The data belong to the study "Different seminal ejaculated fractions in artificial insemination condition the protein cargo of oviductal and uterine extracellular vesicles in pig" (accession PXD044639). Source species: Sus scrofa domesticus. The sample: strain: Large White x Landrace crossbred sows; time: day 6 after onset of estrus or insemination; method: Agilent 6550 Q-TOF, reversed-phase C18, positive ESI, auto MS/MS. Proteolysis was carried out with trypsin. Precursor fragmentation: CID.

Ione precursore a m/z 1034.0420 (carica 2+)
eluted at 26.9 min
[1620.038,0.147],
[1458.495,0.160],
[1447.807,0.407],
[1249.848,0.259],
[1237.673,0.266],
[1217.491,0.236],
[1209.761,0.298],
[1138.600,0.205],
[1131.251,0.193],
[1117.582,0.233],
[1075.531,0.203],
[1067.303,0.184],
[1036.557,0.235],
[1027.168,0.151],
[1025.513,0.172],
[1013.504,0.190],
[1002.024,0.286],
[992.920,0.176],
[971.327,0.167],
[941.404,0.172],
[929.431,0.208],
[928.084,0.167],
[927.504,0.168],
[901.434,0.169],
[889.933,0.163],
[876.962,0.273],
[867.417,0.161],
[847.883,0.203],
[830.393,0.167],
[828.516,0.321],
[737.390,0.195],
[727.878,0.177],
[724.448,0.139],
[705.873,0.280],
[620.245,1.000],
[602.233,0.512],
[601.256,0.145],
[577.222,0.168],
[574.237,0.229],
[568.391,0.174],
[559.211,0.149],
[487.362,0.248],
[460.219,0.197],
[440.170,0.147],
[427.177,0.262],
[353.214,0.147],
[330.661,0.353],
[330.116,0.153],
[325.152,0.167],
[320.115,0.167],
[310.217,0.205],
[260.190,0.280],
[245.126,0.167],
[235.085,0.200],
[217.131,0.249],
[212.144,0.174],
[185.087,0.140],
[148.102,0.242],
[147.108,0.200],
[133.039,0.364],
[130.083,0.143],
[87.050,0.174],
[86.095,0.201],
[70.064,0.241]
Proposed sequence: C[+57.0215]GTGPFPLVYM[+15.9949]LNDLLLK
Certainty: weak
Annotated peaks: 70.064 = imm(P), 86.095 = imm(L/I), 130.083 = y1-NH3, 133.039 = a1, 260.190 = y2, 602.233 = b6-H2O, 620.245 = b6, 828.516 = y7, 830.393 = b8, 929.431 = b9, 1002.024 = parent-CH4SO^2+, 1025.513 = parent-NH3^2+, 1138.600 = y9, 1237.673 = y10, 1447.807 = y12